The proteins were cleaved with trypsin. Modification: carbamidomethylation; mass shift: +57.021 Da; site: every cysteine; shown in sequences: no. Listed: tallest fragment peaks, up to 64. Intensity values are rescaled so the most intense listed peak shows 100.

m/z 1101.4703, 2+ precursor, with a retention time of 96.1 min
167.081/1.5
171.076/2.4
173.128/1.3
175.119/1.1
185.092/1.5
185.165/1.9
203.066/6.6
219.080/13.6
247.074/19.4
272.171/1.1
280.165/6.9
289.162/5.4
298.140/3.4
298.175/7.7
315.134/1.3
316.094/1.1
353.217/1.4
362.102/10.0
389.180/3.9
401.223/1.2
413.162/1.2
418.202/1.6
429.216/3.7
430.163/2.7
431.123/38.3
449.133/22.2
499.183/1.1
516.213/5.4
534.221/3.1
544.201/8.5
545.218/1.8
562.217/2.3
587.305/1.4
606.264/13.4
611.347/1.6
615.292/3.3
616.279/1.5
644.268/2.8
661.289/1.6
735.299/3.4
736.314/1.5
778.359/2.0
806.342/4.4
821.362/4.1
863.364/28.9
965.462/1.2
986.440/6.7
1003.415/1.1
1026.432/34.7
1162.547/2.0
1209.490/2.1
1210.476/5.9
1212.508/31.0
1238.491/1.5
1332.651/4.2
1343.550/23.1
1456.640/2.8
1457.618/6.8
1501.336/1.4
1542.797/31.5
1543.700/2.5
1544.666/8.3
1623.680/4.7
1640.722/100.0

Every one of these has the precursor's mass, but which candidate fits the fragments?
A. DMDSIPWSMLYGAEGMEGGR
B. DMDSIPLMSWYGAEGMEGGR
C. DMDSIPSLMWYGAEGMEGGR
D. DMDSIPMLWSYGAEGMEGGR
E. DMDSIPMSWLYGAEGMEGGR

The peptide is DMDSIPSLMWYGAEGMEGGR (C). Tally of matched b and y ions: 13 for A, 14 for B, 16 for C, 13 for D and 13 for E.

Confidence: 0.99
Interpreted peaks: 167.08: internal-PS-H2O | 175.12: y1+ | 185.09: internal-PS | 203.07: internal-DS | 219.08: a2+ | 247.07: b2+ | 280.17: internal-SIP-H2O | 289.16: y3+ | 298.18: internal-SIP | 362.10: b3+ | 418.20: y4+ | 429.22: internal-PSLM | 431.12: b4-H2O+ | 449.13: b4+ | 534.22: a5+ | 544.20: b5-H2O+ | 562.22: b5+ | 606.26: y6+ | 615.29: internal-PSLMW | 735.30: y7+ | 778.36: internal-PSLMWY | 806.34: y8+ | 863.36: y9+ | 1026.43: y10+ | 1212.51: y11+ | 1343.55: y12+ | 1456.64: y13+ | 1623.68: y15-NH3+ | 1640.72: y15+